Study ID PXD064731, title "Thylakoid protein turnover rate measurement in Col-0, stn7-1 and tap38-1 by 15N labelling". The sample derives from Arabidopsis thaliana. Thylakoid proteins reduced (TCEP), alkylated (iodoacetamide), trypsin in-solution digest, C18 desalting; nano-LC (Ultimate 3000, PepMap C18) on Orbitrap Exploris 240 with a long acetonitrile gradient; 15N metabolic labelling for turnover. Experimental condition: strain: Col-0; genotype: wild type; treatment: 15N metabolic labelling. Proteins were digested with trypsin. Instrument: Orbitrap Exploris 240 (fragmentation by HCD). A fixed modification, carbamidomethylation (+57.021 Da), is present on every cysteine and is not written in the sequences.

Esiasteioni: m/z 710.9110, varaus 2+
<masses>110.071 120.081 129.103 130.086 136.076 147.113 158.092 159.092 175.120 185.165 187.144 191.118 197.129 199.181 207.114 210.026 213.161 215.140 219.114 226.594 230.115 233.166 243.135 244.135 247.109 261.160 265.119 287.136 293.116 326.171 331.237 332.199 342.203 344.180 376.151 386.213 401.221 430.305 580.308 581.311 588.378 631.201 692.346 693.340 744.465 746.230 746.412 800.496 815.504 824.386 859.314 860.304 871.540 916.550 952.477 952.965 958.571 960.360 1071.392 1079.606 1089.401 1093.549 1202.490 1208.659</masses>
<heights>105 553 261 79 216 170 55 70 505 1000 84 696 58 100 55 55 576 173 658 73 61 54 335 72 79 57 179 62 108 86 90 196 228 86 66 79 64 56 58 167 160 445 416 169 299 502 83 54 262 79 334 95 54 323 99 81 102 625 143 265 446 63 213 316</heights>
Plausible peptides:
1. VIEYTAGVSAVAIK 0.99
Formula: C65H109N15O20; Calculated monoisotopic mass: 1419.7973 Da; Precursor error: +7.1 ppm; Bond coverage: 9 of 13; Organism: Arabidopsis thaliana; Measured neutral mass: 1419.807 Da
Fragment ions: 129.103 y1-H2O, 130.086 y1-NH3, 136.076 immonium Y, 147.113 y1, 185.165 a2, 213.161 b2, 230.115 internal-TAG, 331.237 y3, 342.203 b3, 430.305 y4, 588.378 y6, 744.465 y8, 815.504 y9, 916.550 y10, 1079.606 y11, 1208.659 y12